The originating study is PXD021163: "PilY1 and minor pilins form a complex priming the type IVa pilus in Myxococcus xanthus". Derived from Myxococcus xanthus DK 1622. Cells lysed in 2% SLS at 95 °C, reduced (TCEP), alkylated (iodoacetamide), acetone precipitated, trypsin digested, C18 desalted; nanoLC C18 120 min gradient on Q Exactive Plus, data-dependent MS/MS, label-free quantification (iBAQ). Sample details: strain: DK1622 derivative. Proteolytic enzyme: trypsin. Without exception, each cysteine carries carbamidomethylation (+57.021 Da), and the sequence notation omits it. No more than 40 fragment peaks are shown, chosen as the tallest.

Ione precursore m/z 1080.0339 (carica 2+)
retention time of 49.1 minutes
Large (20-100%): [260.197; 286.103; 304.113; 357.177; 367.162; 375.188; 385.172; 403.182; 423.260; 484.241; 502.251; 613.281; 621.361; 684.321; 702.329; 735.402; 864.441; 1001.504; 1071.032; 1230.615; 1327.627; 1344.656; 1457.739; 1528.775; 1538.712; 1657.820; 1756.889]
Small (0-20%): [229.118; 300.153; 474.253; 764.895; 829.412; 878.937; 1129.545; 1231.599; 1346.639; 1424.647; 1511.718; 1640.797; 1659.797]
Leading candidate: ESSVVEAINTQHENPTYLK
Conf.: 0.99
PTMs: none
Molecular formula: C93H147N25O34
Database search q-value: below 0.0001
Order not shown by the fragments: E1-S3, T10-Q11, P15-T16, L18-K19
Peak assignments:
| m/z | ion |
|---|---|
| 385.172 | b4-18 |
| 1344.656 | y11 |
| 621.361 | y5 |
| 1528.775 | y13 |
| 1657.820 | y14 |
| 286.103 | b3-18 |
| 1457.739 | y12 |
| 403.182 | b4 |
| 260.197 | y2 |
| 1001.504 | y8 |
| 735.402 | y6 |
| 484.241 | b5-18 |
| 1230.615 | y10 |
| 1071.032 | precursor-18^2 |
| 304.113 | b3 |
| 684.321 | b7-18 |
| 423.260 | y3 |
| 1756.889 | y15 |
| 1538.712 | b14 |
| 375.188 | a4 |
| 502.251 | b5 |
| 702.329 | b7 |
| 864.441 | y7 |
| 613.281 | b6-18 |
| 1327.627 | y11-17 |
| 829.412 | y14^2 |
| 229.118 | internal VE |
| 764.895 | y13^2 |
| 1640.797 | y14-17 |
| 474.253 | a5 |
| 300.153 | internal VEA |